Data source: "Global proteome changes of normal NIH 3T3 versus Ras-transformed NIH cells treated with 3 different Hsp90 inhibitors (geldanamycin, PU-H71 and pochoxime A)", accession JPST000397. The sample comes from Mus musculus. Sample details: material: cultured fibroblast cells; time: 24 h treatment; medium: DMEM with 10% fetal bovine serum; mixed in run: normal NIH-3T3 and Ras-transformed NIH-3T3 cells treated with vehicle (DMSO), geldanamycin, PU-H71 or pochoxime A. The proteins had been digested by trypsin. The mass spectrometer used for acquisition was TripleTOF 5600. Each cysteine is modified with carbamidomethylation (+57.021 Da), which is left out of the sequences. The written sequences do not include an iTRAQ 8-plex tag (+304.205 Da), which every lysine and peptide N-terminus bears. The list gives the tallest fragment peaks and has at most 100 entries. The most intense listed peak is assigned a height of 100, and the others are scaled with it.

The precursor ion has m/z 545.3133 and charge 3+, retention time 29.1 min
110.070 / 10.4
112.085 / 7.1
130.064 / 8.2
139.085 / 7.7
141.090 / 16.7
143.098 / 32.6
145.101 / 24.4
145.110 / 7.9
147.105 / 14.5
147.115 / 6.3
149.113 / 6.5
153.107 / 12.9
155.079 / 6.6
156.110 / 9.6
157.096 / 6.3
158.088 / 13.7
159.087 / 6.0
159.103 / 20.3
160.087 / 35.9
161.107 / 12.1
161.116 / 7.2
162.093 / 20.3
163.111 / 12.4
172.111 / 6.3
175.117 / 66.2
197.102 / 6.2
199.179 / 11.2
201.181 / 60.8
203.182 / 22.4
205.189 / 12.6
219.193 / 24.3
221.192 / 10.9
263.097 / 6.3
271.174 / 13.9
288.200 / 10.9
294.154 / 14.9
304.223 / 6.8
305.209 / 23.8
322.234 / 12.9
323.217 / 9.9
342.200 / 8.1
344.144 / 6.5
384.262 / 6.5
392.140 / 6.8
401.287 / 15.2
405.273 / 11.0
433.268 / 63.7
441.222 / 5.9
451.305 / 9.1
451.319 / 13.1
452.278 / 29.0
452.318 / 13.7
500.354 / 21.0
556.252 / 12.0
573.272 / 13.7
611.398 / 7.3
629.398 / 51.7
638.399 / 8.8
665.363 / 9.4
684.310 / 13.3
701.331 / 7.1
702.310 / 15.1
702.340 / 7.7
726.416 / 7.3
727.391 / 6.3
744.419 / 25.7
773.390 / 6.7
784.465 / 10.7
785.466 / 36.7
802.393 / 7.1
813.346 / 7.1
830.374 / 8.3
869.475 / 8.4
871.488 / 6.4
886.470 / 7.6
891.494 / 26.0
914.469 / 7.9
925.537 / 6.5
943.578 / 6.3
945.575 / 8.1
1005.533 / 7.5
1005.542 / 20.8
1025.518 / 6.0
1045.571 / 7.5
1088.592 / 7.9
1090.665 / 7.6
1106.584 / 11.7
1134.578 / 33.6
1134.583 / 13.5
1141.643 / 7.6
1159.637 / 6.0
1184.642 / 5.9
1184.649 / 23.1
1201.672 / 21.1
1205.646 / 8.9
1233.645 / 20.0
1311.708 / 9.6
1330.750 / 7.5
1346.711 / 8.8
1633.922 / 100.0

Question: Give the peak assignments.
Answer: 175.117 y1, 288.200 y2, 401.287 y3, 500.354 y4, 629.398 y5, 744.419 y6, 891.494 y7, 1201.672 y10, 433.268 b1, 1005.542 b6, 1134.583 b7, 1233.645 b8, 1346.711 b9, 271.174 y2-NH3, 384.262 y3-NH3, 611.398 y5-H2O, 727.391 y6-NH3, 1184.642 y10-NH3, 726.416 b4-NH3, 665.363 b9-NH3++, 405.273 a1, 1106.584 a7, 1633.922 precursor, 342.200 int. EVL, 344.144 int. DEV, 573.272 int. PGRFD, 112.085 R-NH3 immonium, 305.209 intact tag

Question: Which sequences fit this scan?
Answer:
1. QPGRFDEVLIR | secure

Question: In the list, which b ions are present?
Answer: b1, b6, b7, b8 and b9.